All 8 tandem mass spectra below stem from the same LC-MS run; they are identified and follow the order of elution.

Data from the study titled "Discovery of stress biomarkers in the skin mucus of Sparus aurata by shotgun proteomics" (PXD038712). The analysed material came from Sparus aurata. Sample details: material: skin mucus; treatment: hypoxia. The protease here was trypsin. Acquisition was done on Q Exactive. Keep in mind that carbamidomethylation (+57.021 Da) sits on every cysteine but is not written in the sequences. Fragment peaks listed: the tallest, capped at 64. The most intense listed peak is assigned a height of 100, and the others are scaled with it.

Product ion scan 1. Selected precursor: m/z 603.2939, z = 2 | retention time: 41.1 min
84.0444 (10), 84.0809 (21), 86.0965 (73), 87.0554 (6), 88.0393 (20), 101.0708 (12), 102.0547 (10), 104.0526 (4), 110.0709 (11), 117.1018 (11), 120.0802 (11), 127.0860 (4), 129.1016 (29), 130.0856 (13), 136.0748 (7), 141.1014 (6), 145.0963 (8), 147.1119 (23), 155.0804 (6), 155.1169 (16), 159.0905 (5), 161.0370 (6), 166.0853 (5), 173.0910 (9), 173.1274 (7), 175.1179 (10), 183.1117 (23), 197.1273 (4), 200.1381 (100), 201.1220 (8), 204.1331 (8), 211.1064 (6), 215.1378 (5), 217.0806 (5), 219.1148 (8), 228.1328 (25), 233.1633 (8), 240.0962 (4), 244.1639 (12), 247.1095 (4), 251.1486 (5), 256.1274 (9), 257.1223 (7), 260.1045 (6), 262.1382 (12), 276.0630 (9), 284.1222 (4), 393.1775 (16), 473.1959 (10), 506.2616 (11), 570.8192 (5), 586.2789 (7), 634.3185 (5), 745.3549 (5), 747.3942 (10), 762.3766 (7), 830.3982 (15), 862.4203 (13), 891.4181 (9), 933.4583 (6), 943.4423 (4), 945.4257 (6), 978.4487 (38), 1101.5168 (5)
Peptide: NLSEQQIMDK
Assignment confidence: 99%
Theoretical neutral mass: 1204.5758 Da; Explained intensity: 66%; From protein: Plectin b (LOC115567390, A0A671WSJ2); Taxon: Sparus aurata; Precursor neutral mass: 1204.573 Da
Annotation: y1 147.1119 | y2 262.1382 | y3 393.1775 | y4 506.2616 | y5 634.3185 | y6 762.3766 | y7 891.4181 | y8 978.4487 | b2 228.1328 | y1-H2O 129.1016 | y1-NH3 130.0856 | y6-NH3 745.3549 | b2-NH3 211.1064 | a1 87.0554 | a2 200.1381 | internal LS-CO 173.1274 | internal LS-H2O 183.1117 | internal LS 201.1220 | internal SE 217.0806 | internal QQ 257.1223 | internal SEQQ 473.1959 | E-H2O immonium 84.0444 | K-NH3 immonium 84.0809 | L/I immonium 86.0965 | D immonium 88.0393 | Q immonium 101.0708 | E immonium 102.0547 | M immonium 104.0526

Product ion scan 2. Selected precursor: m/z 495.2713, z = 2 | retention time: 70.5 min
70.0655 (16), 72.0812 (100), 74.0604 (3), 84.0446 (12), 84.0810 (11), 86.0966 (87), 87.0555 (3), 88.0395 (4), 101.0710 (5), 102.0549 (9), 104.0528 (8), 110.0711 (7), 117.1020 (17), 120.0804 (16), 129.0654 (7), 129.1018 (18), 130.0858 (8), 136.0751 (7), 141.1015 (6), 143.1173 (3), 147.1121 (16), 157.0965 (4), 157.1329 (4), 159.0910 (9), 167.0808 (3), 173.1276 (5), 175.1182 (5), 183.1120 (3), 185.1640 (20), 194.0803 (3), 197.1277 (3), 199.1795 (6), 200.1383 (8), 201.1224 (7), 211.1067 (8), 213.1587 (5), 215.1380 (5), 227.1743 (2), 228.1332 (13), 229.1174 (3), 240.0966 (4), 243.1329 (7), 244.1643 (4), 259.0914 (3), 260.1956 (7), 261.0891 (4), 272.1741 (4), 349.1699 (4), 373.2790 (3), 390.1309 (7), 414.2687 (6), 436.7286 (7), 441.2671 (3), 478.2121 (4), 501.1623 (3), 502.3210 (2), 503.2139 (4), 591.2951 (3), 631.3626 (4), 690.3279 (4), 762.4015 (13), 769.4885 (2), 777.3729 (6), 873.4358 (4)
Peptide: VQMEELLK
Assignment confidence: 99%
Theoretical neutral mass: 988.5263 Da; Explained intensity: 65%; From protein: Plectin b (LOC115567390, A0A671WSJ2); Taxon: Sparus aurata; Precursor neutral mass: 988.528 Da
Annotation: y1 147.1121 | y2 260.1956 | y3 373.2790 | y4 502.3210 | y5 631.3626 | y6 762.4015 | b2 228.1332 | y1-H2O 129.1018 | y1-NH3 130.0858 | y7-NH3 873.4358 | y7-H2O^2+ 436.7286 | b2-NH3 211.1067 | a2 200.1383 | internal LL-CO 199.1795 | internal EL-CO 215.1380 | internal LL 227.1743 | internal EL 243.1329 | internal EE 259.0914 | internal ME 261.0891 | internal MEE 390.1309 | internal MEEL 503.2139 | V immonium 72.0812 | E-H2O immonium 84.0446 | K-NH3 immonium 84.0810 | L/I immonium 86.0966 | Q immonium 101.0710 | E immonium 102.0549 | M immonium 104.0528

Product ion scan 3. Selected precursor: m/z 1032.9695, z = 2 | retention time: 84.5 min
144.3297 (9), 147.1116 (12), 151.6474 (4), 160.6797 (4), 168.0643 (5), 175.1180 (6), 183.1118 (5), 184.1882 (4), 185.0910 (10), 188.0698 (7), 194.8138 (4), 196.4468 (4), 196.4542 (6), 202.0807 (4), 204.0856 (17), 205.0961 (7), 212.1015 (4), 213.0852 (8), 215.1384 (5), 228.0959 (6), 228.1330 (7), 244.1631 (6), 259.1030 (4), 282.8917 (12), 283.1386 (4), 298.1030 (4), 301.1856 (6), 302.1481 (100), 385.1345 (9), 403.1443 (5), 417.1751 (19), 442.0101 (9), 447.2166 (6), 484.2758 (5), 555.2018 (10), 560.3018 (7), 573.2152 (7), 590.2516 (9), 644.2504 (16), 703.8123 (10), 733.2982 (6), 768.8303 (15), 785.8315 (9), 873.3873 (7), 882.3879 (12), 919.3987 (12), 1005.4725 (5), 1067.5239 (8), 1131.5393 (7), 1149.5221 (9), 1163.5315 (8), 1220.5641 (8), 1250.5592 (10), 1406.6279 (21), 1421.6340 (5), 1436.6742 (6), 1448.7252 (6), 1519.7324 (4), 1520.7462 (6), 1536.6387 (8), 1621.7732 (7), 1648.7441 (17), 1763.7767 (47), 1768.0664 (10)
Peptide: LNPHREEEGSAGELEDPW
Assignment confidence: 99%
Theoretical neutral mass: 2063.9185 Da; Explained intensity: 48%; From protein: Protein phosphatase 1B (ppm1bb, A0A671YVI7); Taxon: Sparus aurata; Precursor neutral mass: 2063.924 Da
Annotation: y1 205.0961 | y2 302.1481 | y3 417.1751 | y16^2+ 919.3987 | b2 228.1330 | b8 1005.4725 | b10 1149.5221 | b11 1220.5641 | b13 1406.6279 | b13^2+ 703.8123 | b15 1648.7441 | b16 1763.7767 | b16^2+ 882.3879 | b16-H2O^2+ 873.3873 | internal DP-CO 185.0910 | internal NP 212.1015 | internal DP 213.0852 | internal EEGS 403.1443

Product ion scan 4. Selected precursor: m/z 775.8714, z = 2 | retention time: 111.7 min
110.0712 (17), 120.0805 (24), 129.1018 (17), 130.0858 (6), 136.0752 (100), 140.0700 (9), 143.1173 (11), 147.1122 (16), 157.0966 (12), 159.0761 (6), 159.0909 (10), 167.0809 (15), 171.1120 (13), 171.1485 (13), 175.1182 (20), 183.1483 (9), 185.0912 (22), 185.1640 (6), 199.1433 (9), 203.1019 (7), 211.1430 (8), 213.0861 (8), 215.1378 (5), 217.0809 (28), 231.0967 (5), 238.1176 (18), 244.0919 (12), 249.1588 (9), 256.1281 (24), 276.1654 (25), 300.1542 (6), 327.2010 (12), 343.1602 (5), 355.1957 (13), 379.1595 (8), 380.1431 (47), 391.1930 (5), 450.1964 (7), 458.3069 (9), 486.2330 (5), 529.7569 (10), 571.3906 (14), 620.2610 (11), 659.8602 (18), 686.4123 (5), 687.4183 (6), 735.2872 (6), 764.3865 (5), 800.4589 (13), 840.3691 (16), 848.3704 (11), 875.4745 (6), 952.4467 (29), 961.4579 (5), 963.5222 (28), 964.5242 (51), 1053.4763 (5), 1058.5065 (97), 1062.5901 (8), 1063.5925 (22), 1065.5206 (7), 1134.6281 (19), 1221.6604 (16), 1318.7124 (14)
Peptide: TDYIPLLDNDDTR
Assignment confidence: 99%
Theoretical neutral mass: 1549.7260 Da; Explained intensity: 36%; From protein: Uncharacterized protein (A0A671YHV3); Taxon: Sparus aurata; Precursor neutral mass: 1549.728 Da
Annotation: y1 175.1182 | y2 276.1654 | y3 391.1930 | y5 620.2610 | y6 735.2872 | y7 848.3704 | y8 961.4579 | y9 1058.5065 | y9^2+ 529.7569 | b2 217.0809 | b3 380.1431 | internal LDN 343.1602 | Y immonium 136.0752
Likely also present: ETPSAVYNDIGLLR, charge 2, m/z 774.41; its peaks: b2 231.0967 | y4 458.3069 | y5 571.3906 | y6 686.4123 | y7 800.4589 | y8 963.5222 | y9 1062.5901

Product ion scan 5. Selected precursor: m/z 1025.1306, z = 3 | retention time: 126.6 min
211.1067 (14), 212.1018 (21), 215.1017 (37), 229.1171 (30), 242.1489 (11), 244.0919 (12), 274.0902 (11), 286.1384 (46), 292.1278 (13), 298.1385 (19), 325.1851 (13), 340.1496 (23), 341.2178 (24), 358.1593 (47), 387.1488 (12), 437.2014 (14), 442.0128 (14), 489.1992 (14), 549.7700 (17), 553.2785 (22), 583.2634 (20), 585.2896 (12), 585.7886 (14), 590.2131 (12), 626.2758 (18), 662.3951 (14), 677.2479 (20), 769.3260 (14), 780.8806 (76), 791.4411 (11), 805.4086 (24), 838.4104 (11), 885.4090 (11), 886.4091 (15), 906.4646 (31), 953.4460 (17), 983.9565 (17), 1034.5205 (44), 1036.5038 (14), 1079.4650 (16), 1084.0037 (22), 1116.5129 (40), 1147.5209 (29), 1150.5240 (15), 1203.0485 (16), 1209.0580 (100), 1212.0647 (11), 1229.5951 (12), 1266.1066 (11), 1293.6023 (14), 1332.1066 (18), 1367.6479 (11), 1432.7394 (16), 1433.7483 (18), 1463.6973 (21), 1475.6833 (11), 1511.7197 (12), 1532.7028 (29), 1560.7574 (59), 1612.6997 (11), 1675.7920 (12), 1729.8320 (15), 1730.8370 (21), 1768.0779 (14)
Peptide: EVEMYQGAAQYENPPHIYALADNMYR
Assignment confidence: 90%
Theoretical neutral mass: 3072.3746 Da; Explained intensity: 33%; From protein: Osteoclast-stimulating factor 1 (MYO1E, A0A671Y7W2); Taxon: Sparus aurata; Precursor neutral mass: 3072.370 Da
Annotation: y4 583.2634 | y6 769.3260 | y8 953.4460 | y9 1116.5129 | y10 1229.5951 | y12 1463.6973 | y13 1560.7574 | y13^2+ 780.8806 | y16^2+ 983.9565 | y20^2+ 1147.5209 | b2 229.1171 | b3 358.1593 | b4 489.1992 | y21-NH3^2+ 1203.0485 | b2-H2O 211.1067 | b3-H2O 340.1496

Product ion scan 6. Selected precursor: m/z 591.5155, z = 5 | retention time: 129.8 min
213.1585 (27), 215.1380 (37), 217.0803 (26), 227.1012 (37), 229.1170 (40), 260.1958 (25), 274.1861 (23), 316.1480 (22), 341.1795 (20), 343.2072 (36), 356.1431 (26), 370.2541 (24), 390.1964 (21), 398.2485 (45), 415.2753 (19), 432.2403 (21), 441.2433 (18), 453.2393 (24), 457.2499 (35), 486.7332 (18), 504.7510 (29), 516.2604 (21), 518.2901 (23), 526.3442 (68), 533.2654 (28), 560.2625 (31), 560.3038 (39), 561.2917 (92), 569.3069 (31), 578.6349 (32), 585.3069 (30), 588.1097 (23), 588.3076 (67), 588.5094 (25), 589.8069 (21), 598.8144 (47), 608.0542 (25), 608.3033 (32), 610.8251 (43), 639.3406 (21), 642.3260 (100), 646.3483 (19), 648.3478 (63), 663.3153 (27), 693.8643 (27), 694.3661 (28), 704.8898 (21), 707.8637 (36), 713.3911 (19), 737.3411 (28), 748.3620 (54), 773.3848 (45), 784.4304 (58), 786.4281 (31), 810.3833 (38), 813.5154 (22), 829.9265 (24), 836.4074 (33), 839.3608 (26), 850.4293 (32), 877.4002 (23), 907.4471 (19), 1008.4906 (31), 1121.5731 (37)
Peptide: RAAVKPEEVSEVIMGHVLTAGHGQNPAR
Assignment confidence: 99%
Theoretical neutral mass: 2952.5352 Da; Explained intensity: 64%; From protein: Acetyl-CoA acetyltransferase 2 (ACAT2, A0A671V3K3); Taxon: Sparus aurata; Precursor neutral mass: 2952.541 Da
Annotation: y3 343.2072 | y4 457.2499 | y5 585.3069 | y6 642.3260 | y7^2+ 390.1964 | y8 836.4074 | y9 907.4471 | y10 1008.4906 | y10^2+ 504.7510 | y11 1121.5731 | y11^2+ 561.2917 | y12^2+ 610.8251 | y13^3+ 453.2393 | y14^2+ 707.8637 | y15^2+ 773.3848 | y16^2+ 829.9265 | b4 398.2485 | b5 526.3442 | b8^2+ 441.2433 | b11^2+ 598.8144 | b12^2+ 648.3478 | b13^2+ 704.8898 | b16^3+ 578.6349 | b8-H2O^2+ 432.2403 | b11-H2O^2+ 589.8069 | b12-H2O^2+ 639.3406 | a4 370.2541 | prec-NH3^5+ 588.1097 | internal VI 213.1585 | internal LT 215.1380 | internal SE 217.0803 | internal PE 227.1012 | internal EV 229.1170 | internal EVS 316.1480 | internal PEE 356.1431 | prec-NH3^5+ isotope 588.3076 | prec-NH3^5+ 2nd isotope 588.5094

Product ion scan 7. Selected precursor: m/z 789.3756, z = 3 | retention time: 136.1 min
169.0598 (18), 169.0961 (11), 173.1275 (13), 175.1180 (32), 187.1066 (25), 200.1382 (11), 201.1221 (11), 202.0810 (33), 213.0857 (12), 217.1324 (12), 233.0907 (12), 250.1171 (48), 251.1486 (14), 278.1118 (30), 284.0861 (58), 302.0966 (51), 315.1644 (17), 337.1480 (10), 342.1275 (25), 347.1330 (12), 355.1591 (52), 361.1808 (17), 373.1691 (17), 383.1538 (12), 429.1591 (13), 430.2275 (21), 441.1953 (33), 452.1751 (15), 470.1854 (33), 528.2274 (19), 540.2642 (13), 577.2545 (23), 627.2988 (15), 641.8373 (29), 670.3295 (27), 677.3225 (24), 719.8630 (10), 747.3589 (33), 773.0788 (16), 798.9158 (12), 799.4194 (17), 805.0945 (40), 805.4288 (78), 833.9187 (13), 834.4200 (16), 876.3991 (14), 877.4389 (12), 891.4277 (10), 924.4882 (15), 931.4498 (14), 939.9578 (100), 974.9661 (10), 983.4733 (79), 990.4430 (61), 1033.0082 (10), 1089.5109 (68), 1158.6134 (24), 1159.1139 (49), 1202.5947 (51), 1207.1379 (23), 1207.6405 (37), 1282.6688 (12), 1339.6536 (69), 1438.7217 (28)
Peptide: EGDVSPDEVVHLVNEGLSEGER
Assignment confidence: 99%
Theoretical neutral mass: 2365.1034 Da; Explained intensity: 60%; From protein: Adenosine deaminase (ADA, A0A671UZQ4); Taxon: Sparus aurata; Precursor neutral mass: 2365.105 Da
Annotation: y1 175.1180 | y3 361.1808 | y5 577.2545 | y7 747.3589 | y8 876.3991 | y9 990.4430 | y10 1089.5109 | y11 1202.5947 | y12 1339.6536 | y12^2+ 670.3295 | y13 1438.7217 | y13^2+ 719.8630 | y15^2+ 833.9187 | y16^2+ 891.4277 | y17^2+ 939.9578 | y18^2+ 983.4733 | y19^2+ 1033.0082 | b3 302.0966 | y17-NH3^2+ 931.4498 | y18-NH3^2+ 974.9661 | b2-H2O 169.0598 | b3-H2O 284.0861 | b4-H2O 383.1538 | b5-H2O 470.1854 | internal VS-H2O 169.0961 | internal LS-CO 173.1275 | internal VS 187.1066 | internal LS 201.1221 | internal PD 213.0857 | internal HL 251.1486 | internal PDE 342.1275 | internal SPDE 429.1591 | internal PDEV 441.1953 | internal PDEVV 540.2642 | internal PDEVVH 677.3225 | y15^2+ isotope 834.4200

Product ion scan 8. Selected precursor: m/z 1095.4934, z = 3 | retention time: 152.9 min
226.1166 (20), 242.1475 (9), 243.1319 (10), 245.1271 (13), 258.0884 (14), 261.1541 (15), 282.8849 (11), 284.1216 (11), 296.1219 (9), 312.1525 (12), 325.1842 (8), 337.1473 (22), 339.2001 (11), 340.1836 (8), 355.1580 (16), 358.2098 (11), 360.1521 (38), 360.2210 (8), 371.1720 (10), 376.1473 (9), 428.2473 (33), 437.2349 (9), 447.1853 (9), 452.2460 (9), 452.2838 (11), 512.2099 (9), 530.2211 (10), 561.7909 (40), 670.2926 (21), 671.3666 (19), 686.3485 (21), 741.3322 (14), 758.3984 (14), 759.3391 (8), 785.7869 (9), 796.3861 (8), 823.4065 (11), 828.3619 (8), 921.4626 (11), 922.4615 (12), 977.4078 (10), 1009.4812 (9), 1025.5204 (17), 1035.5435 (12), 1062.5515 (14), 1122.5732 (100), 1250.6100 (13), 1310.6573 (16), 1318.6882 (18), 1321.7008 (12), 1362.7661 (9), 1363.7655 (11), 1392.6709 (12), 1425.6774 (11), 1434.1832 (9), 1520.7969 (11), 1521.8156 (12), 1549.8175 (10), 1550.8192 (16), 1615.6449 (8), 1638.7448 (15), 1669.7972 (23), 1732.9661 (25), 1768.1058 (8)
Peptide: EPQFWASMMESSGFPFDSTPPEIFSFTGK
Assignment confidence: 90%
Theoretical neutral mass: 3283.4518 Da; Explained intensity: 43%; From protein: dipeptidyl-peptidase IV (DPP9, A0A671VDL2); Taxon: Sparus aurata; Precursor neutral mass: 3283.458 Da
Annotation: y4 452.2460 | y6 686.3485 | y9 1025.5204 | y10 1122.5732 | y10^2+ 561.7909 | y12 1310.6573 | y13 1425.6774 | y15 1669.7972 | b3 355.1580 | b6 759.3391 | b8 977.4078 | b14 1615.6449 | b3-H2O 337.1473 | b5-H2O 670.2926 | b6-H2O 741.3322 | b7-H2O 828.3619 | internal PEI 340.1836 | internal PFD 360.1521 | internal PPEI 437.2349 | internal PFDS 447.1853
Likely also present: DPINRAEIANLQTIPLFVQLLYSPVDNVK, charge 3, m/z 1094.26; its peaks: y3 360.2210 | y6 671.3666 | y7 758.3984 | b7 796.3861 | y8 921.4626 | y13 1521.8156 | b14 1549.8175